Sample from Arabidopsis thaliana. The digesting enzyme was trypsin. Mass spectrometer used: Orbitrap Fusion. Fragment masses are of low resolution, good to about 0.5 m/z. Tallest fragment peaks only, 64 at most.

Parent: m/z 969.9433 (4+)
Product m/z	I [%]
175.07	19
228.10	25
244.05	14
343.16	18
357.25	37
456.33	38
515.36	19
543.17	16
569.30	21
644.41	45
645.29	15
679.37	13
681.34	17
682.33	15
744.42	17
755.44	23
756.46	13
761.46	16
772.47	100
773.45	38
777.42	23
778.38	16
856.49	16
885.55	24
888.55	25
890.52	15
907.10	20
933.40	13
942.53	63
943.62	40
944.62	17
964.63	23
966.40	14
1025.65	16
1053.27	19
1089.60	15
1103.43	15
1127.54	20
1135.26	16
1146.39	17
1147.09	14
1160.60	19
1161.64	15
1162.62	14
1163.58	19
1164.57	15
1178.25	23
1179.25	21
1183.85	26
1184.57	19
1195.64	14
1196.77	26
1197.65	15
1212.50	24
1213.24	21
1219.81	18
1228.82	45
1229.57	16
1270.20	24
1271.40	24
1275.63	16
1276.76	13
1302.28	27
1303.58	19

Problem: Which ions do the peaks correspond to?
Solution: 175.07 y1, 515.36 y4, 644.41 y5, 772.47 y6, 885.55 y7, 942.53 y8, 1089.60 y9, 1160.60 y10, 1275.63 y11, 888.55 y15²⁺, 1053.27 y18²⁺, 1178.25 y20²⁺, 1228.82 y21²⁺, 1302.28 y22²⁺, 228.10 b2, 357.25 b3, 456.33 b4, 569.30 b5, 1127.54 b10, 1184.57 b20²⁺, 681.34 b6-NH3, 645.29 y5 iso1, 773.45 y6 iso1, 943.62 y8 iso1, 1161.64 y10 iso1, 1276.76 y11 iso1

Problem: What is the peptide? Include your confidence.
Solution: LNEVLEGQDEFFTSYDDVHESFDAM(ox)GLQENLLR
Chance of being right: 98%

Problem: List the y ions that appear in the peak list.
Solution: y1, y4, y5, y6, y7, y8, y9, y10, y11, y15, y18, y20, y21 and y22.

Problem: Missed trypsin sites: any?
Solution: Zero.